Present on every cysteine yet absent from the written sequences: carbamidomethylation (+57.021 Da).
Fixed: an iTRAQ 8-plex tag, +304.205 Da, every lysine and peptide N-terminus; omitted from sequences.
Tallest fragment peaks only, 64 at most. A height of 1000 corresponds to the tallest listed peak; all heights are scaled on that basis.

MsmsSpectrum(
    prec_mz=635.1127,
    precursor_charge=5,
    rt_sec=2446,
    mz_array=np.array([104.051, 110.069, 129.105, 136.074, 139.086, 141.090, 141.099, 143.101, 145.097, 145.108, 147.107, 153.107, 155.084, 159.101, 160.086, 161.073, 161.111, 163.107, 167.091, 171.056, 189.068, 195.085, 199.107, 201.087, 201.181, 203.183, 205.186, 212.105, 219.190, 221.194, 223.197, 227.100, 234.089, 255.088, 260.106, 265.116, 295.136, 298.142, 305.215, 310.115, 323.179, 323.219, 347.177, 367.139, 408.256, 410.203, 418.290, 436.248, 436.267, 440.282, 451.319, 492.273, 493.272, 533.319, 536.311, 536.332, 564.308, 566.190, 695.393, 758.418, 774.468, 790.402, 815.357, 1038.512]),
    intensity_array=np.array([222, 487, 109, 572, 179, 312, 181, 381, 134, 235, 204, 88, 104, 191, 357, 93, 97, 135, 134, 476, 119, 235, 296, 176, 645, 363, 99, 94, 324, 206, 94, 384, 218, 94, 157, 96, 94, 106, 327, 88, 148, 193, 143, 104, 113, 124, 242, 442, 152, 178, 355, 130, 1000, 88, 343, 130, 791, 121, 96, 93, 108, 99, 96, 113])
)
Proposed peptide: MGAPEAGMAEYLFDKHTLGHGDES (prob. 0.60)
Identified fragments:
815.36 y(8)
436.25 b(1)
493.27 b(2)
564.31 b(3)
790.40 b(5)
408.26 a(1)
536.31 a(3)
260.11 int AGM
310.12 int HGD
104.05 imm M
110.07 imm H
136.07 imm Y

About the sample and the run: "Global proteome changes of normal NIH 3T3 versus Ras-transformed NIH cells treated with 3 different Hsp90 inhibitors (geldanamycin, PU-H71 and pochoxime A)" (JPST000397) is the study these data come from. This sample is of Mus musculus origin. Recorded for this sample: material: cultured fibroblast cells; time: 24 h treatment; medium: DMEM with 10% fetal bovine serum; mixed in run: normal NIH-3T3 and Ras-transformed NIH-3T3 cells treated with vehicle (DMSO), geldanamycin, PU-H71 or pochoxime A. Proteolytic enzyme: trypsin. Instrument of acquisition: TripleTOF 5600.